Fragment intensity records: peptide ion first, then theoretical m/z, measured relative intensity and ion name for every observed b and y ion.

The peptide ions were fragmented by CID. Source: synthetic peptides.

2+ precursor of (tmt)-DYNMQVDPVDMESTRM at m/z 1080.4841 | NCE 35
345.197(5.0) [b1]
494.239(6.0) [y4]
508.260(4.0) [b2]
622.303(12.0) [b3]
623.282(9.0) [y5]
753.344(10.0) [b4]
754.322(49.0) [y6]
869.349(5.0) [y7]
881.402(24.0) [b5]
980.471(18.0) [b6]
1005.959(10.0) [b15^2]
1065.470(83.0) [y9]
1095.498(100.0) [b7]
1180.497(10.0) [y10]
1279.566(5.0) [y11]
1291.619(4.0) [b9]
1406.646(23.0) [b10]
1407.624(13.0) [y12]
1537.686(1.0) [b11]
1538.665(4.0) [y13]
1652.708(3.0) [y14]
1666.729(3.0) [b12]
1815.771(4.0) [y15]

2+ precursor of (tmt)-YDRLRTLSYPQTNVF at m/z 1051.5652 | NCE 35
393.234(4.0) [b1]
508.260(24.0) [b2]
574.343(1.0) [b7^2]
664.362(4.0) [b3]
699.391(4.0) [b9^2]
705.357(19.0) [y6]
747.917(3.0) [b10^2]
777.446(2.0) [b4]
797.939(100.0) [y13^2]
811.946(9.0) [b11^2]
855.452(10.0) [y14^2]
862.470(8.0) [b12^2]
868.420(7.0) [y7]
919.492(44.0) [b13^2]
933.547(10.0) [b5]
955.452(25.0) [y8]
969.026(59.0) [b14^2]
1034.594(25.0) [b6]
1068.536(1.0) [y9]
1147.678(4.0) [b7]
1169.584(2.0) [y10]
1325.685(5.0) [y11]
1397.774(9.0) [b9]
1438.769(8.0) [y12]
1594.870(13.0) [y13]

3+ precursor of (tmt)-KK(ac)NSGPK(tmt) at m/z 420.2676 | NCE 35
188.642(1.0) [y1^2]
237.168(46.0) [y2^2]
264.689(17.0) [b2^2]
265.679(14.0) [y3^2]
309.195(6.0) [y4^2]
321.710(32.0) [b3^2]
358.265(5.0) [b1]
365.226(63.0) [b4^2]
366.216(34.0) [y5^2]
376.276(87.0) [y1]
393.737(48.0) [b5^2]
442.264(5.0) [b6^2]
451.269(5.0) [y6^2]
473.328(100.0) [y2]
528.371(29.0) [b2]
530.350(48.0) [y3]
617.382(13.0) [y4]
642.414(6.0) [b3]
729.446(4.0) [b4]
731.425(5.0) [y5]
786.467(7.0) [b5]

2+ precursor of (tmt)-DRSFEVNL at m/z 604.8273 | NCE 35
246.145(7.5) [y2]
345.213(20.0) [y3]
368.203(5.0) [b4^2]
432.732(65.0) [y7^2]
482.258(35.0) [b6^2]
501.298(7.5) [b2]
539.280(100.0) [b7^2]
588.330(5.0) [b3]
735.399(5.0) [b4]
864.457(40.0) [y7]
963.510(25.0) [b6]
1077.553(5.0) [b7]

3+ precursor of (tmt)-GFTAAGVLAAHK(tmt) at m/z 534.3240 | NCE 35
257.171(42.0) [y2^2]
292.690(21.0) [y3^2]
328.208(21.0) [y4^2]
376.276(69.0) [y1]
384.750(19.0) [y5^2]
434.260(4.0) [b2]
462.795(3.0) [y7^2]
498.314(2.0) [y8^2]
513.335(100.0) [y2]
584.372(54.0) [y3]
606.345(7.0) [b4]
613.348(27.0) [b11^2]
655.409(40.0) [y4]
657.890(2.0) [y11^2]
677.382(6.0) [b5]
734.403(54.0) [b6]
768.493(12.0) [y5]
833.472(68.0) [b7]
946.556(14.0) [b8]
1017.593(11.0) [b9]
1088.630(20.0) [b10]

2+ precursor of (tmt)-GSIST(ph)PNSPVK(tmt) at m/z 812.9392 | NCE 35
374.224(3.0) [b2]
376.276(13.0) [y1]
475.344(1.0) [y2]
487.308(5.0) [b3]
572.397(14.0) [y3]
574.340(4.0) [b4]
626.331(3.0) [y9^2]
659.429(7.0) [y4]
669.847(2.0) [y10^2]
755.354(100.0) [b5]
773.472(40.0) [y5]
852.407(5.0) [b6]
870.525(83.0) [y6]
966.450(4.0) [b7]
1138.571(2.0) [y8]
1249.603(4.0) [b10]

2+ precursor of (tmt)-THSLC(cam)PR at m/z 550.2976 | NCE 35
175.119(14.0) [y1]
272.172(23.0) [y2]
273.147(3.0) [y4^2]
316.663(3.0) [y5^2]
331.218(40.0) [b1]
334.700(7.0) [b4^2]
385.192(15.0) [y6^2]
414.715(20.0) [b5^2]
432.202(44.0) [y3]
463.242(15.0) [b6^2]
468.277(26.0) [b2]
545.286(8.0) [y4]
555.309(13.0) [b3]
632.318(60.0) [y5]
668.393(39.0) [b4]
769.377(100.0) [y6]
828.424(83.0) [b5]
925.476(12.0) [b6]

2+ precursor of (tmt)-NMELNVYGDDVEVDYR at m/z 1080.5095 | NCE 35
338.182(78.8) [y2]
344.213(10.6) [b1]
453.209(4.5) [y3]
475.254(15.1) [b2]
552.278(13.6) [y4]
604.296(48.5) [b3]
615.767(1.5) [y10^2]
681.320(6.1) [y5]
717.380(27.3) [b4]
778.865(1.5) [y13^2]
780.389(90.9) [y6]
831.423(81.8) [b5]
843.386(1.5) [y14^2]
895.416(80.3) [y7]
908.907(6.1) [y15^2]
930.492(81.8) [b6]
1010.443(9.1) [y8]
1067.464(16.7) [y9]
1093.555(25.8) [b7]
1150.576(9.1) [b8]
1230.527(54.5) [y10]
1265.603(65.1) [b9]
1329.596(18.2) [y11]
1380.630(69.7) [b10]
1443.639(24.2) [y12]
1479.699(15.1) [b11]
1556.723(30.3) [y13]
1608.741(24.2) [b12]
1685.765(10.6) [y14]
1707.810(10.6) [b13]
1816.806(7.6) [y15]
1822.837(100.0) [b14]
1985.900(6.1) [b15]

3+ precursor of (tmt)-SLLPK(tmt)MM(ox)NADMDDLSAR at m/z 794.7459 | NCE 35
430.286(16.7) [b2]
446.272(83.3) [y4]
543.370(33.3) [b3]
561.299(50.0) [y5]
730.922(16.7) [b9^2]
807.367(33.3) [y7]
911.469(50.0) [b12^2]
920.434(33.3) [y14^2]
968.983(100.0) [b13^2]

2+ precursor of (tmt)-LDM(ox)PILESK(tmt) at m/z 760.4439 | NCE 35
343.254(18.0) [b1]
376.276(18.0) [y1]
409.763(5.0) [y5^2]
458.281(100.0) [b2]
463.308(34.0) [y2]
589.320(2.0) [y8^2]
592.350(11.0) [y3]
605.317(21.0) [b3]
702.369(5.0) [b4]
705.434(19.0) [y4]
815.453(10.0) [b5]
818.518(2.0) [y5]
915.571(28.0) [y6]
928.538(5.0) [b6]
1057.580(17.0) [b7]
1062.607(47.0) [y7]
1144.612(10.0) [b8]
1177.634(12.0) [y8]

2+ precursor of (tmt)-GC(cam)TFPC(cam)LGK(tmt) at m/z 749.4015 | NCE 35
287.192(4.0) [b1]
376.276(7.0) [y1]
433.297(19.0) [y2]
447.222(11.0) [b2]
546.381(11.0) [y3]
548.270(23.0) [b3]
695.338(57.0) [b4]
706.412(8.0) [y4]
792.391(1.0) [b5]
803.465(100.0) [y5]
950.533(19.0) [y6]
952.422(9.0) [b6]
1051.581(10.0) [y7]
1065.506(9.0) [b7]
1122.527(6.0) [b8]
1211.611(4.0) [y8]

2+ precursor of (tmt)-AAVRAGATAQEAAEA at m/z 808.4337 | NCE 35
301.207(2.4) [b1]
372.244(1.2) [b2]
471.313(1.2) [b3]
563.830(3.6) [b10^2]
627.414(2.4) [b4]
628.351(41.7) [b11^2]
663.870(50.0) [b12^2]
699.389(21.4) [b13^2]
755.473(6.0) [b6]
763.910(100.0) [b14^2]
790.358(2.4) [y8]
927.557(3.6) [b8]
1244.623(1.2) [y13]
1255.696(3.6) [b11]
1315.660(2.4) [y14]
1326.733(3.6) [b12]